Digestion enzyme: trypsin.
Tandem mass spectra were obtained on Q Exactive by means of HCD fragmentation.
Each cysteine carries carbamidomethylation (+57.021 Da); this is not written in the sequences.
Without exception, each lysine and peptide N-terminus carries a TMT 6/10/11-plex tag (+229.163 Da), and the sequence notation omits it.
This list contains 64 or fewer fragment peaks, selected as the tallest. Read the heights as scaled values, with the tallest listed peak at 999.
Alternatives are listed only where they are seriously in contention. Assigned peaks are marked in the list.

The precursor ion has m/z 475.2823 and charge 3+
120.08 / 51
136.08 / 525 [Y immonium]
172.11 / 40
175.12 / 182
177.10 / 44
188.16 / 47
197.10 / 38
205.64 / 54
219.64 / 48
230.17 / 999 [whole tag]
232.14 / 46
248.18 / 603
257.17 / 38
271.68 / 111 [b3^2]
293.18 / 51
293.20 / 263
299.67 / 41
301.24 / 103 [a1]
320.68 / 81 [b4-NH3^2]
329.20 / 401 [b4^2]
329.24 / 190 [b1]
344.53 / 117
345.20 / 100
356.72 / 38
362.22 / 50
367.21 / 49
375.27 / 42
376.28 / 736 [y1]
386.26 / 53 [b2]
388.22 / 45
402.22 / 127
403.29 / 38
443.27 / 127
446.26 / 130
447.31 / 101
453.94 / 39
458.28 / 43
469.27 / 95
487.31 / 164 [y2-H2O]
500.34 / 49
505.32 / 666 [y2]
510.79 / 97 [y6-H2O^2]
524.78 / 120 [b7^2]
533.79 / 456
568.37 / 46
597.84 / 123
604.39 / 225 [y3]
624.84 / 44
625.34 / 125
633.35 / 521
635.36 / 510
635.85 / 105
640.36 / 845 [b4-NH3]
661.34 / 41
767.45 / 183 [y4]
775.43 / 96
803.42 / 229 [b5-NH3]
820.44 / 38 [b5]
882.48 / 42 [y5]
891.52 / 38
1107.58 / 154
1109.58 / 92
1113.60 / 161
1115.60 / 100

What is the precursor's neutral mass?
Mass (neutral) 1422.825 Da, computed as (m/z − 1.00728) × 3.

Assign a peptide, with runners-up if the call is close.
- VGRDYVQ[Deamidated]K - 99%